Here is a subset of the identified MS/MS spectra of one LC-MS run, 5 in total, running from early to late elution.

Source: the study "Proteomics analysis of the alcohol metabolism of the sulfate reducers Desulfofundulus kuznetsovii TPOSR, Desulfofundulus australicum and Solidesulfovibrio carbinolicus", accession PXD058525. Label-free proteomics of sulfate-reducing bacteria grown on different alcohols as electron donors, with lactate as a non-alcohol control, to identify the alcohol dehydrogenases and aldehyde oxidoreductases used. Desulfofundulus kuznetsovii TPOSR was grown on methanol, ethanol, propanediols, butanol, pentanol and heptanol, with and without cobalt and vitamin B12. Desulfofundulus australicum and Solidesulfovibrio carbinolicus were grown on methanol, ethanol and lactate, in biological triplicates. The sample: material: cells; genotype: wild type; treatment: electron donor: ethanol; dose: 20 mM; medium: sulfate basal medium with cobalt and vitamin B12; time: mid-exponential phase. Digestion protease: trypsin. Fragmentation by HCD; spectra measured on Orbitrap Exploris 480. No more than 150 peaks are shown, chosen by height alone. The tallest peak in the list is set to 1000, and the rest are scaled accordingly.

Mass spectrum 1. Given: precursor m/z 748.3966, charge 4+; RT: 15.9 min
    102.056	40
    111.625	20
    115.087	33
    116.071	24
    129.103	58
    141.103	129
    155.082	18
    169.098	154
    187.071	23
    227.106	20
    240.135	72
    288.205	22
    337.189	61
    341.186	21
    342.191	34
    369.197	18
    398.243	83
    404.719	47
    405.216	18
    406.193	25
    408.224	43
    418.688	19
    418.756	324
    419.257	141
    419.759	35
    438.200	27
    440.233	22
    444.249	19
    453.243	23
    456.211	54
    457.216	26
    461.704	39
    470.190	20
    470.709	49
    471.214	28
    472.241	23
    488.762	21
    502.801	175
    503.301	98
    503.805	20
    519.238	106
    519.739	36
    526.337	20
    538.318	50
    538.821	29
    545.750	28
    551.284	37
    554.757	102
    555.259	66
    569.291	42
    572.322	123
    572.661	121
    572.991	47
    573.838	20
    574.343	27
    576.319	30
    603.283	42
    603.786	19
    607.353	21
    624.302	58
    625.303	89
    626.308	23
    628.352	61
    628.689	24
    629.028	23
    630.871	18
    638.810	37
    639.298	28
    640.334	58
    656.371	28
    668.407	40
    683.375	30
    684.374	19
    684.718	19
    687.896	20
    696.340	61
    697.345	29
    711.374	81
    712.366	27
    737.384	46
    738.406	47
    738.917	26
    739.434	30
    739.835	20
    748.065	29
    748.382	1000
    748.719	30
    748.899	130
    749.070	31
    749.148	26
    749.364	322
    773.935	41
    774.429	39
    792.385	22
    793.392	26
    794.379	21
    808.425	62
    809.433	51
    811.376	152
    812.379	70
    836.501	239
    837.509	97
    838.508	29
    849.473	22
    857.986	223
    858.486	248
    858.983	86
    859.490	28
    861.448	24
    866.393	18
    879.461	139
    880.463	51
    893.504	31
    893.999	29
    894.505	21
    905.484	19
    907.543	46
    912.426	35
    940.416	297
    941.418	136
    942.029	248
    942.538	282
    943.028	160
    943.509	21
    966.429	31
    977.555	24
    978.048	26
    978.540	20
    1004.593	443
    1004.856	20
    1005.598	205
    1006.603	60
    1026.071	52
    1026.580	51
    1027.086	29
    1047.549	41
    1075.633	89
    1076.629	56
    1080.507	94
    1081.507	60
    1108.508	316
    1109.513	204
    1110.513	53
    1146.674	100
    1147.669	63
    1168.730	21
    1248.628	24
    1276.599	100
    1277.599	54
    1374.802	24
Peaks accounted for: 398.24 y4 | 526.34 y5 | 668.41 y7 | 836.50 y9 | 418.76 y9^2+ | 907.54 y10 | 1004.59 y11 | 502.80 y11^2+ | 1075.63 y12 | 538.32 y12^2+ | 1146.67 y13 | 573.84 y13^2+ | 1374.80 y15 | 687.90 y15^2+ | 773.94 y17^2+ | 857.99 y19^2+ | 572.32 y19^3+ | 893.50 y20^2+ | 942.03 y21^2+ | 628.35 y21^3+ | 977.56 y22^2+ | 1026.07 y23^2+ | 342.19 b3 | 625.30 b6 | 696.34 b7 | 811.38 b8 | 406.19 b8^2+ | 940.42 b9 | 470.71 b9^2+ | 519.24 b10^2+ | 1108.51 b11 | 554.76 b11^2+ | 603.28 b12^2+ | 1276.60 b13 | 638.81 b13^2+ | 866.39 b18^2+ | 129.10 y1-H2O | 849.47 y19-NH3^2+ | 461.70 b9-H2O^2+ | 545.75 b11-H2O^2+ | 912.43 a9 | 1080.51 a11 | 141.10 internal-PA-CO | 155.08 internal-PG | 169.10 internal-PA | 187.07 internal-GE | 227.11 internal-EP | 240.14 internal-APA | 337.19 internal-PAPA | 341.19 internal-PAAT | 408.22 internal-PAPAA | 456.21 internal-PAATD | 470.19 internal-PGEAD | 102.06 imm(E) | 419.26 y9^2+ isotope | 419.76 y9^2+ 2nd isotope | 457.22 internal-PAATD isotope | 471.21 b9^2+ isotope | 503.30 y11^2+ isotope | 503.81 y11^2+ 2nd isotope | 519.74 b10^2+ isotope | 538.82 y12^2+ isotope | 555.26 b11^2+ isotope | 572.66 y19^3+ isotope | 572.99 y19^3+ 2nd isotope | 574.34 y13^2+ isotope | 603.79 b12^2+ isotope | 626.31 b6 isotope | 628.69 y21^3+ isotope | 629.03 y21^3+ 2nd isotope | 697.35 b7 isotope | 812.38 b8 isotope | 837.51 y9 isotope | 838.51 y9 2nd isotope | 858.49 y19^2+ isotope | 858.98 y19^2+ 2nd isotope | 859.49 y19^2+ 3rd isotope | 894.00 y20^2+ isotope | 894.51 y20^2+ 2nd isotope | 941.42 b9 isotope | 942.54 y21^2+ isotope | 978.05 y22^2+ isotope | 1005.60 y11 isotope | 1006.60 y11 2nd isotope | 1026.58 y23^2+ isotope | 1027.09 y23^2+ 2nd isotope | 1076.63 y12 isotope | 1081.51 a11 isotope | 1109.51 b11 isotope | 1110.51 b11 2nd isotope | 1147.67 y13 isotope | 1277.60 b13 isotope
Likeliest peptide: GRQPGEADEPAPAPAATDIAAPAPAAAKPGPK
Confidence: 99%

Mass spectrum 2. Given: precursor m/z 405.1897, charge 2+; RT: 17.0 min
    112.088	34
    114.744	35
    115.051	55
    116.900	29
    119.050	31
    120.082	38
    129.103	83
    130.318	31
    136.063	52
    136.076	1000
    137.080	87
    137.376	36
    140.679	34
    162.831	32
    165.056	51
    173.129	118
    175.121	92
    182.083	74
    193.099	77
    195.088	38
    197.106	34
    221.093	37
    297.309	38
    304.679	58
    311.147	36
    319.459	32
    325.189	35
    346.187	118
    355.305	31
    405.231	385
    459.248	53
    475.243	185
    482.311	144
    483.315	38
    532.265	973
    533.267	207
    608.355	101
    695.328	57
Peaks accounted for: 475.24 y4 | 532.27 y5 | 695.33 y6 | 115.05 b2 | 193.10 internal-GY-CO | 221.09 internal-GY | 112.09 imm(R-NH3) | 136.08 imm(Y) | 137.08 imm(Y) isotope | 533.27 y5 isotope
Likeliest peptide: GGYGGGRW
Confidence: 90%

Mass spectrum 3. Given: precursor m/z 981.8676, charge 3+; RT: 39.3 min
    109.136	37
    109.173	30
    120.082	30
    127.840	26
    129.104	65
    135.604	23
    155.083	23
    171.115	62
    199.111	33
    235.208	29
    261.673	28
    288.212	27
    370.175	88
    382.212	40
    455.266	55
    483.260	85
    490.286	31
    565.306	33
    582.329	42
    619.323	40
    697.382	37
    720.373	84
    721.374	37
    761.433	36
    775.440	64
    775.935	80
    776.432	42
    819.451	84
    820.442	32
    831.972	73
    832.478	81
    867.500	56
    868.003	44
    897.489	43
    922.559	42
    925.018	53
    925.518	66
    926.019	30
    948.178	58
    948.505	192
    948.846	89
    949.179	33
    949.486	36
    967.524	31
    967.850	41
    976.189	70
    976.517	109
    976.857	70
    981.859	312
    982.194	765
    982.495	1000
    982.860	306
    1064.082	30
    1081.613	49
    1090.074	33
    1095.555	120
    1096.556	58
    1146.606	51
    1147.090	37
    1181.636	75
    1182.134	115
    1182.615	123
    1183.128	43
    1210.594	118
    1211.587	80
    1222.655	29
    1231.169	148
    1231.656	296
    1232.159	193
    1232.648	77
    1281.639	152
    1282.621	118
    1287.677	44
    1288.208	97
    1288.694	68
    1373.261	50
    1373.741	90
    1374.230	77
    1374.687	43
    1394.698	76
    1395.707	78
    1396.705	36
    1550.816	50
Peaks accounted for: 490.29 y4 | 619.32 y5 | 720.37 y6 | 819.45 y7 | 948.51 y8 | 1095.56 y9 | 1210.59 y10 | 1281.64 y11 | 1394.70 y12 | 1550.82 y14 | 1181.64 y21^2+ | 1231.17 y22^2+ | 1287.68 y23^2+ | 1373.26 y25^2+ | 948.18 y26^3+ | 199.11 b2 | 370.18 b4 | 483.26 b5 | 582.33 b6 | 922.56 b9 | 697.38 b13^2+ | 775.44 b15^2+ | 831.97 b16^2+ | 867.50 b17^2+ | 925.02 b18^2+ | 1222.66 y22-NH3^2+ | 565.31 b6-NH3 | 171.12 a2 | 455.27 a5 | 976.19 parent-NH3^3+ | 981.86 parent^3+ | 155.08 internal-PG | 382.21 internal-PGNI | 120.08 imm(F) | 721.37 y6 isotope | 775.94 b15^2+ isotope | 776.43 b15^2+ 2nd isotope | 832.48 b16^2+ isotope | 868.00 b17^2+ isotope | 925.52 b18^2+ isotope | 926.02 b18^2+ 2nd isotope | 976.52 parent-NH3^3+ isotope | 976.86 parent-NH3^3+ 2nd isotope | 982.19 parent^3+ isotope | 1096.56 y9 isotope | 1182.13 y21^2+ isotope | 1395.71 y12 isotope | 1396.71 y12 2nd isotope
Likeliest peptide: TPGNIVAIRPMKDGVIADFEVTEAMLR
Confidence: 90%

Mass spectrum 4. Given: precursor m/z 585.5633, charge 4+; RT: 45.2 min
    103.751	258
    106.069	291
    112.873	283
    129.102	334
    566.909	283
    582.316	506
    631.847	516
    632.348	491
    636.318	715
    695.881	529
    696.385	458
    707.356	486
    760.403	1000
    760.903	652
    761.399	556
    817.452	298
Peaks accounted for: 582.32 y10^2+ | 631.85 y11^2+ | 695.88 y12^2+ | 760.40 y13^2+ | 636.32 b6 | 707.36 b7 | 632.35 y11^2+ isotope | 696.39 y12^2+ isotope | 760.90 y13^2+ isotope | 761.40 y13^2+ 2nd isotope
Likeliest peptide: HAELGQAIEQVYERLDAALGR
Confidence: 90%

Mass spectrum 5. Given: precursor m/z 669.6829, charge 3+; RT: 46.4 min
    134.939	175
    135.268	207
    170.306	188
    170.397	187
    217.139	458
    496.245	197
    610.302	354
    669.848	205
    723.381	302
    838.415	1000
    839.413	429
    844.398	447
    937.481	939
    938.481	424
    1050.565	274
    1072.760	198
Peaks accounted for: 496.25 y4 | 610.30 y5 | 723.38 y6 | 838.42 y7 | 937.48 y8 | 1050.57 y9 | 844.40 b8 | 217.14 a2 | 839.41 y7 isotope | 938.48 y8 isotope
Likeliest peptide: LMADDGLQILVDLNGYTR
Confidence: 90%